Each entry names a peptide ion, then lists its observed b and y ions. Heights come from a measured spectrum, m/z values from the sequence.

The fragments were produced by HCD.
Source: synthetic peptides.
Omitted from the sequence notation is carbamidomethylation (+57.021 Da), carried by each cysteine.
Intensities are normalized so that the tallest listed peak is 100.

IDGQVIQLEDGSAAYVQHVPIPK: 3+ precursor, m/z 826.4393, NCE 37
147.113 12.12% <y1>,
229.118 28.71% <b2>,
244.166 100.00% <y2>,
286.140 9.33% <b3>,
357.250 2.50% <y3>,
414.198 23.03% <b4>,
454.302 31.71% <y4>,
513.267 12.34% <b5>,
553.371 5.74% <y5>,
576.332 1.89% <y10^2+>,
683.878 2.22% <y13^2+>,
690.430 6.98% <y6>,
741.391 1.72% <y14^2+>,
818.488 5.85% <y7>,
917.557 6.11% <y8>,
1080.620 6.63% <y9>,
1151.657 4.33% <y10>,
1222.694 2.63% <y11>,
1309.726 1.86% <y12>,
1366.748 2.71% <y13>,
1481.775 3.35% <y14>,
1610.817 2.19% <y15>,
1723.901 2.28% <y16>

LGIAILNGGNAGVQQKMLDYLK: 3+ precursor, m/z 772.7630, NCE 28
147.113 6.99% <y1>,
171.113 5.12% <b2>,
260.197 3.74% <y2>,
284.197 23.22% <b3>,
355.234 48.27% <b4>,
423.260 8.78% <y3>,
468.318 25.32% <b5>,
538.287 4.52% <y4>,
581.402 5.49% <b6>,
583.816 1.07% <y9^2+>,
651.371 1.75% <y5>,
661.860 2.95% <y11^2+>,
697.379 2.48% <y12^2+>,
754.401 6.09% <y13^2+>,
782.412 3.69% <y6>,
782.911 8.65% <y14^2+>,
811.422 41.43% <y15^2+>,
868.443 75.93% <y16^2+>,
910.507 2.62% <y7>,
924.985 100.00% <y17^2+>,
947.514 3.18% <b19^2+>,
981.527 41.24% <y18^2+>,
1017.046 38.23% <y19^2+>,
1102.099 6.39% <y21^2+>,
1166.624 3.67% <y9>,
1322.714 3.39% <y11>

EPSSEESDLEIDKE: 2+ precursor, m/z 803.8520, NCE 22
148.060 8.76% <y1>,
227.103 3.61% <b2>,
276.155 36.45% <y2>,
314.135 2.03% <b3>,
391.182 100.00% <y3>,
401.167 2.45% <b4>,
504.266 71.14% <y4>,
530.209 3.11% <b5>,
603.772 2.21% <y10^2+>,
633.309 45.21% <y5>,
647.288 8.15% <y11^2+>,
659.252 3.10% <b6>,
690.804 15.81% <y12^2+>,
730.325 3.34% <b13^2+>,
739.331 14.53% <y13^2+>,
746.393 16.89% <y6>,
861.420 18.64% <y7>,
948.452 48.19% <y8>,
974.395 3.18% <b9>,
1077.495 47.90% <y9>,
1103.438 5.33% <b10>,
1206.537 14.45% <y10>,
1216.522 4.32% <b11>,
1293.569 7.87% <y11>,
1331.548 4.14% <b12>,
1380.601 6.63% <y12>

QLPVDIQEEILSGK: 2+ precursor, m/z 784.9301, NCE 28
147.113 2.60% <y1>,
204.134 4.27% <y2>,
242.150 20.81% <b2>,
291.166 12.94% <y3>,
339.203 2.03% <b3>,
404.250 8.37% <y4>,
517.334 3.65% <y5>,
553.298 3.51% <b5>,
646.377 4.38% <y6>,
664.359 100.00% <y12^2+>,
720.901 4.40% <y13^2+>,
775.420 10.33% <y7>,
903.478 20.73% <y8>,
1016.562 13.22% <y9>,
1131.589 30.79% <y10>,
1230.658 7.47% <y11>,
1327.710 81.93% <y12>

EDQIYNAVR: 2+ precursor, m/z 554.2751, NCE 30
175.119 9.88% <y1>,
245.077 2.70% <b2>,
274.187 6.29% <y2>,
311.669 1.14% <y5^2+>,
345.224 10.30% <y3>,
373.135 16.16% <b3>,
432.240 0.52% <y7^2+>,
459.267 32.47% <y4>,
486.219 2.27% <b4>,
622.331 100.00% <y5>,
735.415 32.64% <y6>,
863.473 7.91% <y7>,
978.500 1.92% <y8>

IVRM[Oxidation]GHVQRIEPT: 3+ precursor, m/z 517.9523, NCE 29
120.066 2.59% <y1>,
213.160 2.08% <b2>,
217.118 73.83% <y2>,
346.161 1.37% <y3>,
355.692 45.04% <b6^2+>,
369.261 1.27% <b3>,
405.226 10.08% <b7^2+>,
421.740 5.17% <y7^2+>,
459.245 1.15% <y4>,
469.255 4.90% <b8^2+>,
490.270 3.53% <y8^2+>,
516.296 0.71% <b4>,
547.306 9.99% <b9^2+>,
573.318 3.59% <b5>,
592.298 1.21% <y10^2+>,
603.848 7.74% <b10^2+>,
615.346 6.10% <y5>,
668.369 100.00% <b11^2+>,
670.349 10.55% <y11^2+>,
710.377 15.27% <b6>,
719.883 9.29% <y12^2+>,
743.405 32.18% <y6>,
809.445 0.77% <b7>,
842.473 21.58% <y7>

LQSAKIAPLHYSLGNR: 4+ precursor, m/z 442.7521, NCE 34
175.119 19.54% <y1>,
242.150 19.42% <b2>,
329.182 7.40% <b3>,
346.183 21.14% <y3>,
352.858 2.42% <y9^3+>,
423.714 60.79% <y7^2+>,
437.247 3.08% <b12^3+>,
459.267 18.53% <y4>,
480.257 6.94% <y8^2+>,
480.609 2.49% <y13^3+>,
509.619 4.78% <y14^3+>,
528.314 6.08% <b5>,
528.783 41.85% <y9^2+>,
546.299 91.80% <y5>,
552.306 6.31% <y15^3+>,
564.301 40.72% <y10^2+>,
620.844 8.27% <y11^2+>,
684.891 7.10% <y12^2+>,
709.363 100.00% <y6>,
720.410 3.32% <y13^2+>,
846.422 29.74% <y7>,
959.506 9.05% <y8>,
1056.558 9.41% <y9>